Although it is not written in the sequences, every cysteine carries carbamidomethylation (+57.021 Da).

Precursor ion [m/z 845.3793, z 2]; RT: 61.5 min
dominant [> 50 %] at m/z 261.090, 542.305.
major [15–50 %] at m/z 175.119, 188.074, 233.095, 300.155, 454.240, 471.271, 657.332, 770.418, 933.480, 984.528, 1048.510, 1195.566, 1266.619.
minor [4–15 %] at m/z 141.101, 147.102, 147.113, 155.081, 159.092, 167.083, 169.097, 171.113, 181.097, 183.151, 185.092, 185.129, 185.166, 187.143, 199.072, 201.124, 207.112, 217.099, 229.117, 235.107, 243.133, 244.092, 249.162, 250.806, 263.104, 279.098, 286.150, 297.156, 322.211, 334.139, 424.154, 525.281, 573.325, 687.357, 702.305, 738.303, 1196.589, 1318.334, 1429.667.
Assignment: MEYAFDYLDAPAQR
Reliability: 99%
Modified residues: none
Chemical formula: C76H108N18O24S
Theoretical neutral mass: 1688.7505 Da
Bond coverage: 10 of 13
Organism: Madurella mycetomatis
Neutral mass: 1688.744 Da
Termini: one end was not made by the enzyme
Stretches of unproven order: M1-E2, P11-Q13
Annotated peaks: 141.10 int. AP-CO, 169.10 int. AP, 175.12 y1, 201.12 int. LD-CO, 207.11 int. YA-CO, 229.12 int. LD, 233.10 a2, 235.11 int. YA, 261.09 b2, 263.10 int. FD, 279.10 int. DY, 286.15 y2-NH3, 297.16 int. PAQ, 300.16 int. LDA, 334.14 int. AFD, 424.15 b3, 454.24 y4-NH3, 471.27 y4, 525.28 y5-NH3, 542.31 y5, 657.33 y6, 770.42 y7, 933.48 y8, 1048.51 y9, 1195.57 y10, 1266.62 y11, 1429.67 y12

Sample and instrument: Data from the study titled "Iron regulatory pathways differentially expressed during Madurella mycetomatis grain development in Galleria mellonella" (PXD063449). Material from Madurella mycetomatis was analysed. Conditions of this sample: strain: MM55; material: mycelia; treatment: iron limitation; time: 7 days; medium: iron-deplete yeast nitrogen base with glucose and glutamine, pH 6.5; extract: SDS lysate, FASP tryptic digest. The protease used was trypsin. Instrument used: Q Exactive. Fragmentation used: HCD.